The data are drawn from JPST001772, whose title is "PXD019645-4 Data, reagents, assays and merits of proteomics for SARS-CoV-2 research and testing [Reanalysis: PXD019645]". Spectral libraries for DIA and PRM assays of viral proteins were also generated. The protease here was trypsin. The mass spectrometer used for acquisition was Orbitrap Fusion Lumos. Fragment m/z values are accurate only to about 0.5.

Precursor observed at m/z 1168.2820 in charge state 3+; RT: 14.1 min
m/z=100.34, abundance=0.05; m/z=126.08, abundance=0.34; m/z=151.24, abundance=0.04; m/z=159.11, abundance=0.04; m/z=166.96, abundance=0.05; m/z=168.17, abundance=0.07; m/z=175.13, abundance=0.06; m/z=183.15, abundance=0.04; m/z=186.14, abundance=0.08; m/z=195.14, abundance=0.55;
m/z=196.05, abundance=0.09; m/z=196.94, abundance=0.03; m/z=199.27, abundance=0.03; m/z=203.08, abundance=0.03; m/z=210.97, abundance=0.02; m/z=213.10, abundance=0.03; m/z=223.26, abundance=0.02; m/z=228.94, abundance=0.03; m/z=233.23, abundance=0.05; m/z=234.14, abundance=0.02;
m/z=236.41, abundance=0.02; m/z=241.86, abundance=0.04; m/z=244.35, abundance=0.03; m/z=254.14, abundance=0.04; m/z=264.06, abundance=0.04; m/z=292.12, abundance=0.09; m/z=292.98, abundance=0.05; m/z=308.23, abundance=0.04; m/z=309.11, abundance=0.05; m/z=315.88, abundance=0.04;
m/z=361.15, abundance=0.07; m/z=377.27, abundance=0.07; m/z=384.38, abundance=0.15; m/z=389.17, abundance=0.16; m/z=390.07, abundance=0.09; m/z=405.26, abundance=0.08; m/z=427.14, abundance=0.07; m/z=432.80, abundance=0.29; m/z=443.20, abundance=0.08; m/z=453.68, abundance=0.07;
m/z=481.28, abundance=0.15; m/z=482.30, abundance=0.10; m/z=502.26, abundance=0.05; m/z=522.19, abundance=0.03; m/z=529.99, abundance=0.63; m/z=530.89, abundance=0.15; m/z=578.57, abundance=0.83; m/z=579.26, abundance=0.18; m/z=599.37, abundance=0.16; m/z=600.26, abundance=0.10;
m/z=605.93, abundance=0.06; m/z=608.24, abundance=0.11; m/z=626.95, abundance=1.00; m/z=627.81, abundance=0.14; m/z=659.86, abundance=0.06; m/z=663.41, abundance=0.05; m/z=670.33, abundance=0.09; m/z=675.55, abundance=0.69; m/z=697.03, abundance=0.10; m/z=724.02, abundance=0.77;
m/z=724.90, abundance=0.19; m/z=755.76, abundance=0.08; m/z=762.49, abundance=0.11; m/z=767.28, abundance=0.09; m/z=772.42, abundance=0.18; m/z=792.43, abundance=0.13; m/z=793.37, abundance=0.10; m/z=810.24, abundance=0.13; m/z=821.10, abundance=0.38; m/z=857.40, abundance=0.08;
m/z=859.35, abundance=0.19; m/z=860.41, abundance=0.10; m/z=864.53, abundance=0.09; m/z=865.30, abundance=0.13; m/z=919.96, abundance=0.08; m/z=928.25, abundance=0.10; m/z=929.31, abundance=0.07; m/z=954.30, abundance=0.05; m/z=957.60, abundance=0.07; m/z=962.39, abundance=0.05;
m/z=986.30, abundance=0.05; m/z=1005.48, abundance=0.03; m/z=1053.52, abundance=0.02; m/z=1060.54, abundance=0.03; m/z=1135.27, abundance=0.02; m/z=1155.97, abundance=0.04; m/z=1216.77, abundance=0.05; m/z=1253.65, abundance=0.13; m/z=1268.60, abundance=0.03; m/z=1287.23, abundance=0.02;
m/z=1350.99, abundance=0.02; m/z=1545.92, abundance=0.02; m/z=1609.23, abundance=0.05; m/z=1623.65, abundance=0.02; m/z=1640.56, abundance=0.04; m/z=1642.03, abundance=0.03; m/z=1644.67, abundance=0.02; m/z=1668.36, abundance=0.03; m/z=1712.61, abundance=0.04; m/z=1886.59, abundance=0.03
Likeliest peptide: EGGTGHSALPPPPPLPSGGGVPPPPPPPPPPPLPGMR
Reliability: fairly confident, 90%
Modified residues: none
Calculated mass: 3501.8231 Da
Backbone bonds with an ion: 13 of 36
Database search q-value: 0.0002
Precursor neutral mass: 3501.824 Da
Residues whose order the peaks leave open: E1-L9, P10-V21, P32-M36
Peak identities:
159.11  a2
175.13  y1
384.38  y7^2
432.80  y8^2
443.20  y4-NH3
481.28  y9^2
529.99  y10^2
578.57  y11^2
608.24  b7-H2O
626.95  y12^2
670.33  y6
675.55  y13^2
724.02  y14^2
767.28  y7
772.42  y15^2
792.43  b9-H2O
810.24  b9
821.10  y16^2
864.53  y8